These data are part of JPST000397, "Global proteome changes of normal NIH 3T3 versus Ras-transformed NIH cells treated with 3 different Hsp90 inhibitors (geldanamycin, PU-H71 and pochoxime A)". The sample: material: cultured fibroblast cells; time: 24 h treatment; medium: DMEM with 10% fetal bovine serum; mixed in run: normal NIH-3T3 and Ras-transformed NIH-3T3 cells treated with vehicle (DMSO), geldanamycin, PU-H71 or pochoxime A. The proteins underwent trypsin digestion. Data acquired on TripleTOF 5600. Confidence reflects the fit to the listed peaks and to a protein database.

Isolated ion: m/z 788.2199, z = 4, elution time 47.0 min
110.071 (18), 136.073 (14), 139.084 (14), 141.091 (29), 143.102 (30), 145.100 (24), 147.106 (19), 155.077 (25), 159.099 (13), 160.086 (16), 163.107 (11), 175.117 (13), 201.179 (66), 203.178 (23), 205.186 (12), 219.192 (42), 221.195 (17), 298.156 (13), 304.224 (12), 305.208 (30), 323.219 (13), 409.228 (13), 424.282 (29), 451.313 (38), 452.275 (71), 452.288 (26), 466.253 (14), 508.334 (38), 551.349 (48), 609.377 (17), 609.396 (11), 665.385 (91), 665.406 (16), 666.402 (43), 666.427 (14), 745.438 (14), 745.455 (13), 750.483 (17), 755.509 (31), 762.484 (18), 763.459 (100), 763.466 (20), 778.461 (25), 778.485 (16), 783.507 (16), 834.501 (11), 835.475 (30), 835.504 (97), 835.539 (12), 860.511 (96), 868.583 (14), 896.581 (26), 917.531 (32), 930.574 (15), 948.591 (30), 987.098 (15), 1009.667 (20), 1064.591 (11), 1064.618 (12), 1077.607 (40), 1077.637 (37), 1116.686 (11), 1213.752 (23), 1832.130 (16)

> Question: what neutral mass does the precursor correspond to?
The m/z less the proton mass (1.00728), all multiplied by 4, is 3148.850 Da.

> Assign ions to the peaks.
[(763.459, "y5"), (835.504, "b5"), (860.511, "y6"), (665.385, "b3"), (452.275, "b1"), (551.349, "b2"), (666.402, "y4"), (508.334, "y2"), (451.313, "y1"), (1077.637, "b7"), (917.531, "y7"), (948.591, "b6"), (424.282, "a1"), (896.581, "int. PPK(itraq8)GVL"), (750.483, "a4"), (778.485, "b4"), (987.098, "b13^2"), (930.574, "b12^2"), (745.455, "y5-H2O"), (609.396, "y3"), (1064.591, "y8")]

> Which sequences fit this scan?
(itraq8)-FVNLGIEPPK(itraq8)GVLLFGPPGTGK(itraq8)
Estimated probability: 0.99
Not ruled out: n/a

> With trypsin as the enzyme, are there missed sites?
It contains 1, located after K10.

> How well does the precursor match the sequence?
The calculated m/z comes out at 788.2268, for an error of -8.7 ppm.

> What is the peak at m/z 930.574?
The peak at m/z 930.574 comes from b12^2, that is, the first 12 residues (FVNLGIEPPKGV), charge 2+.